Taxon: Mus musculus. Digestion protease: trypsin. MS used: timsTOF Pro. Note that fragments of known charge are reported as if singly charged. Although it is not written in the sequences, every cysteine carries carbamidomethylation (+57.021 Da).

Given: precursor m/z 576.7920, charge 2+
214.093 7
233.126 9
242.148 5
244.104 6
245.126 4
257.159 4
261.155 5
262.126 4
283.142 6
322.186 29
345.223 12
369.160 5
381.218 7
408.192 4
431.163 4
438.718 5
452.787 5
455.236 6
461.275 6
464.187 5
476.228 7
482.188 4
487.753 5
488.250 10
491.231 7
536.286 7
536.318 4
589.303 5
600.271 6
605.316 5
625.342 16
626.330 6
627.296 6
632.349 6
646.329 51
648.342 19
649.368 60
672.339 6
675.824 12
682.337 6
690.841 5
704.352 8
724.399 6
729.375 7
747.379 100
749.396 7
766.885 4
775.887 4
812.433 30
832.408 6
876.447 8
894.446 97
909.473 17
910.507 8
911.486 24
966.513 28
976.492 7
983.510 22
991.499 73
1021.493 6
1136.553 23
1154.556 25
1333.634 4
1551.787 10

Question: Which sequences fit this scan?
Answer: WGPYLVDFR
Estimated confidence: 99%
Close rivals: nothing close

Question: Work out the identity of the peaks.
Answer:
322.186	y2
536.286	y4
649.368	y5
812.433	y6
909.473	y7
966.513	y8
244.104	b2
632.349	y5-NH3

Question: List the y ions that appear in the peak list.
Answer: y2, y4, y5, y6, y7 and y8.